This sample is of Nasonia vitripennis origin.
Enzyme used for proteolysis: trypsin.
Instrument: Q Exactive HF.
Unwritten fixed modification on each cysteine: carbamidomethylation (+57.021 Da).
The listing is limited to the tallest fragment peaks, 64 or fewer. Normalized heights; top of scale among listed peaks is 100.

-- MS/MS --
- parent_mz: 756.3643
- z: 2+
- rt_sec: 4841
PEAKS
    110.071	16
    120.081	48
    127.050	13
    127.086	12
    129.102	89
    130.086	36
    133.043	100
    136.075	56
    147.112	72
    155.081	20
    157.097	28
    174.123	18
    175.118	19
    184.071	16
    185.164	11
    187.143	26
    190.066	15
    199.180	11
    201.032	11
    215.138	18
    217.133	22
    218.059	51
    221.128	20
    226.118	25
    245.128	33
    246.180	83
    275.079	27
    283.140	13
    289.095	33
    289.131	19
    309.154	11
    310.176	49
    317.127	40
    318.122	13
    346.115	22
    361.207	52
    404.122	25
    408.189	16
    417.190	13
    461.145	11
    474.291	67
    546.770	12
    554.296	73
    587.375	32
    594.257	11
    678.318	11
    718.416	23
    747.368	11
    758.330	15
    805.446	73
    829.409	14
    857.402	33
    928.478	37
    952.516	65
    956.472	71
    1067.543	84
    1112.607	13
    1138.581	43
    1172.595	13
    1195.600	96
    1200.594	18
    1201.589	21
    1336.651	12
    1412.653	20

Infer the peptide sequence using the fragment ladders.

Charge 2+ and m/z 756.3643 put the neutral mass of the precursor at 1510.714 Da.

y series, reading in from the C-terminus, initial value water plus a proton (19.018):
y1 147.112: +128.094 = K
y2 246.180: +99.068 = V
y3 361.207: +115.027 = D
y4 474.291: +113.084 = L/I
y5 587.375: +113.084 = L/I
y6 718.416: +131.041 = M
y7 805.446: +87.030 = S
y8 952.516: +147.070 = F
y9 1067.543: +115.027 = D
y10 1138.581: +71.038 = A
y11 1195.600: +57.019 = G
y13 1412.653: +217.053 = a gap (could be C(+57.02) + G, in either order)
From the final y ion to the whole peptide (MH+): 99.07 = V

b-ion ladder, read starting at the N-terminus, from a single proton (1.007):
b(n) 157.097: +156.090 = a gap (could be R, or G + V, in either order)
b(n) 317.127: +160.030 = C(+57.02)

Between the cleavages of b 157.097 and y 1412.653, by the precursor mass: 57.02 = G

Result: VGCGADFSMILDVK, 1510.716 Da (calculated). Note that the steps do not separate L from I.

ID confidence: 0.99
Peak identities:
147.112 y1
246.180 y2
361.207 y3
474.291 y4
587.375 y5
718.416 y6
805.446 y7
952.516 y8
1067.543 y9
1138.581 y10
1195.600 y11
678.318 y12 2+
1412.653 y13
157.097 b2
317.127 b3
130.086 y1-NH3
129.102 a2
289.131 a3
190.066 internal-GC-CO
218.059 internal-GC
275.079 internal-GCG
289.095 internal-CGA
346.115 internal-GCGA
404.122 internal-CGAD
120.081 immonium F
133.043 immonium C(cam)
Further peaks fit a co-eluting peptide: RDWWNVVPFYK (2+, m/z 755.39): y2 310.176, y4 554.296, b5 758.330, b6 857.402, b7 956.472, b9 1200.594